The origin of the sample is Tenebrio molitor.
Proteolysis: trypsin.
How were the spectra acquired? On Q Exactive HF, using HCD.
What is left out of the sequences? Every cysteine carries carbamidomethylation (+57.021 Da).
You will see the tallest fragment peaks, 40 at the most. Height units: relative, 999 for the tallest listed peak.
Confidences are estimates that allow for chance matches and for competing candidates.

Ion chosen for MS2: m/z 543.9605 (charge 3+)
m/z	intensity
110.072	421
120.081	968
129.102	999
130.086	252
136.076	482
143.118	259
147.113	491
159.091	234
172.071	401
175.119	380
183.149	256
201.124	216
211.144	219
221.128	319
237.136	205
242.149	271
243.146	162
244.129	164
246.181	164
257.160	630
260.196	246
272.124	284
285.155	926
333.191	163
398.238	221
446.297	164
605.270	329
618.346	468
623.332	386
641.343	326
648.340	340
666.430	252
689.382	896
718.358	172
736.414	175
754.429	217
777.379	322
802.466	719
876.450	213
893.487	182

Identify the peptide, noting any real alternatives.
HVVFGTIVEGMDVVK - 99%

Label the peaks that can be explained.
y1-H2O 129.102
immonium F 120.081
y1 147.113
immonium H 110.072
b6-H2O 623.332
y6 648.340
b6 641.343
y7 777.379
y1-NH3 130.086
b7 754.429
y8 876.450
b2 237.136
b7-H2O 736.414
y2 246.181

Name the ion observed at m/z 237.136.
m/z 237.136: b2, the first 2 residues (HV), charge 1+.